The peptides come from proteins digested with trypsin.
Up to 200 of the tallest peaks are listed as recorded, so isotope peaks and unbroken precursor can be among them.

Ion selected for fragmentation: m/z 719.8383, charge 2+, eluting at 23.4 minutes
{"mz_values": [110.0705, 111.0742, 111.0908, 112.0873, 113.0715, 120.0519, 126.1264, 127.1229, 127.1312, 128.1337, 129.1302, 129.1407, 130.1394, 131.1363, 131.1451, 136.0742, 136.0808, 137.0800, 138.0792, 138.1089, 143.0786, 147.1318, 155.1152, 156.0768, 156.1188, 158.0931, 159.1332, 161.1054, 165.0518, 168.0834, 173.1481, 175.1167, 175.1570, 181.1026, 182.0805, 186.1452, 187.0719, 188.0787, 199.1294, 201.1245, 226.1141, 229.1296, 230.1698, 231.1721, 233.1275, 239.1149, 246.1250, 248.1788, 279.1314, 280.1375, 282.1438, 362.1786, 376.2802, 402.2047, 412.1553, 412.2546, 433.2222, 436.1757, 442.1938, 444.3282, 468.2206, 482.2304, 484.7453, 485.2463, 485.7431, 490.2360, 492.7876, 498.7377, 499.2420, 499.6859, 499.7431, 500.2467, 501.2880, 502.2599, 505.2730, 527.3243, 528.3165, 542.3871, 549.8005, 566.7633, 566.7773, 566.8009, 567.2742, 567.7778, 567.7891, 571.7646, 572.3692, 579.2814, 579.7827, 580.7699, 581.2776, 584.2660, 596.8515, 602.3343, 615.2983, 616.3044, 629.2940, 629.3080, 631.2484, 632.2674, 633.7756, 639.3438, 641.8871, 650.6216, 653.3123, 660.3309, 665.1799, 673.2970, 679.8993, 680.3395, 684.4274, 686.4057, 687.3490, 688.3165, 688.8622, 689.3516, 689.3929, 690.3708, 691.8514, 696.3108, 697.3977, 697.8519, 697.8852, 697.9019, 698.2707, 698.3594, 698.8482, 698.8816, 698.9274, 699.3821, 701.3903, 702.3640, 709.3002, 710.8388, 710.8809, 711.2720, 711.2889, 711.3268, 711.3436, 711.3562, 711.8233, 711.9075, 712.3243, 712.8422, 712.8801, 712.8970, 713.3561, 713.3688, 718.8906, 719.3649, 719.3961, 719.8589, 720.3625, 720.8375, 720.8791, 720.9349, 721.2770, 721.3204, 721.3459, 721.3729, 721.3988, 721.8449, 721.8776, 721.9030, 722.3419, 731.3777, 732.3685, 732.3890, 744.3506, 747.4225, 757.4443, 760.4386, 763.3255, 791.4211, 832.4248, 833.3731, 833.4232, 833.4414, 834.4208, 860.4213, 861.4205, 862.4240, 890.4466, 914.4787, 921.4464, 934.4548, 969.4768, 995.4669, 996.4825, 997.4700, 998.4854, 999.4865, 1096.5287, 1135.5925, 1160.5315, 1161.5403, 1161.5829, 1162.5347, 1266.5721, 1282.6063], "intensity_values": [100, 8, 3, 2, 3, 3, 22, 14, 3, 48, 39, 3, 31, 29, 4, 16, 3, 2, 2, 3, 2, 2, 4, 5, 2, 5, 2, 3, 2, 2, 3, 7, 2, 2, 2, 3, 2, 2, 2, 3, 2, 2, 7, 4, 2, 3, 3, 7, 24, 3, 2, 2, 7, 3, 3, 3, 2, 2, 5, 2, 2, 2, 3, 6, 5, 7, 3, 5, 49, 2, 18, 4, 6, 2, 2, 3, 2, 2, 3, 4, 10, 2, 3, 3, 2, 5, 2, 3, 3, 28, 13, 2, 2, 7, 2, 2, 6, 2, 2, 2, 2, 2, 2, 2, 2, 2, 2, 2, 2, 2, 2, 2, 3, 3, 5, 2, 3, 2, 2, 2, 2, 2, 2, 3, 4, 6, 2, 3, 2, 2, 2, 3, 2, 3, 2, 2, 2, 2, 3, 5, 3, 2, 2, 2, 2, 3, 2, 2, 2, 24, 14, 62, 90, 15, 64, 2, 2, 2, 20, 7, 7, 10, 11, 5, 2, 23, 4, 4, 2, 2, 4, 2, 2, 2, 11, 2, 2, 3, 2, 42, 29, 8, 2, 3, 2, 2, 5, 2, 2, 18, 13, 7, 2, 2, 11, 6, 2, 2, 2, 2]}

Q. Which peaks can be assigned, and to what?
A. 182.08 y1, 279.13 y2, 442.19 y3, 501.29 b3, 602.33 b4, 731.38 b5, 860.42 b6, 997.47 b7, 499.24 b7++, 1160.53 b8, 580.77 b8++, 629.31 b9++, 713.36 b5-H2O, 490.24 b7-H2O++, 571.76 b8-H2O++, 832.42 a6, 969.48 a7, 710.84 precursor-H2O++, 711.33 precursor-NH3++, 110.07 immonium H, 136.07 immonium Y, 230.17 whole tag, 126.13 reporter ion, 127.12 reporter ion, 127.13 reporter ion, 128.13 reporter ion, 129.13 reporter ion, 129.14 reporter ion, 130.14 reporter ion, 131.14 reporter ion, 131.15 reporter ion, 111.07 immonium H isotope, 280.14 y2 isotope, 499.74 b7++ isotope, 500.25 b7++ 2nd isotope, 711.82 precursor-NH3++ isotope, 712.32 precursor-NH3++ 2nd isotope, 833.42 a6 isotope, 834.42 a6 2nd isotope, 861.42 b6 isotope, 862.42 b6 2nd isotope, 1161.54 b8 isotope, 1162.53 b8 2nd isotope

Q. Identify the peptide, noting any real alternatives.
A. (+229.16)-GVDTEEHYPY
Certainty: very high, 98%
Other contenders: none close

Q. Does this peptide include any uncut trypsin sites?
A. Zero missed sites.

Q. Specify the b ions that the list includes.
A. b3, b4, b5, b6, b7, b8 and b9.

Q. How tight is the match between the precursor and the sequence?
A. We calculate m/z 719.8380, so the error is +0.4 ppm.

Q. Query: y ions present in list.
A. y1, y2 and y3.